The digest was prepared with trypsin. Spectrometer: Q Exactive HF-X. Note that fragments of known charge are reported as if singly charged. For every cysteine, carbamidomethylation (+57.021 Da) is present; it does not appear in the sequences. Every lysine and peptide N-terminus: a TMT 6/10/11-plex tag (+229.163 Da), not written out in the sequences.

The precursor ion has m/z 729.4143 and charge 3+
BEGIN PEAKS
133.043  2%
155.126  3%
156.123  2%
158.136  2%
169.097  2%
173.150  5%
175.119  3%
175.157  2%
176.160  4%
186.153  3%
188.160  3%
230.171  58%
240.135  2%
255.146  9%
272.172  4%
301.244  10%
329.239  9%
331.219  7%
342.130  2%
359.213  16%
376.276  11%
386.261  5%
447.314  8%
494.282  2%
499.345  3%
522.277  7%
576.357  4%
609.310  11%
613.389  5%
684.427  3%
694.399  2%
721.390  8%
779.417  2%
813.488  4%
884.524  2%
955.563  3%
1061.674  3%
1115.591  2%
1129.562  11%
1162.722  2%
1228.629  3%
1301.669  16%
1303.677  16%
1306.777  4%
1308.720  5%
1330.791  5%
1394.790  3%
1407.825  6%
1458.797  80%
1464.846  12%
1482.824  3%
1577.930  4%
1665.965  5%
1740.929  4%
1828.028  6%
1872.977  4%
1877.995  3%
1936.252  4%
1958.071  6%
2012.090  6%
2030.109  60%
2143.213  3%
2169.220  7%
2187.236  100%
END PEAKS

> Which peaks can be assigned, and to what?
  376.276 y1+
  447.314 y2+
  576.357 y3+
  1061.674 y5+
  1162.722 y6+
  1306.777 y8+
  1407.825 y9+
  1464.846 y10+
  1577.930 y11+
  1828.028 y13+
  359.213 b1+
  522.277 b2+
  609.310 b3+
  779.417 b5+
  1482.824 b10+
  331.219 a1+
  494.282 a2+
  230.171 tag ion

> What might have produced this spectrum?
EYSIGTGSTKQEAK, probability 0.99

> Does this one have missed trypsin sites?
1, on the C-terminal side of K10.

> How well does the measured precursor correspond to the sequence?
theoretical_mz=729.4139; error=+0.5 ppm.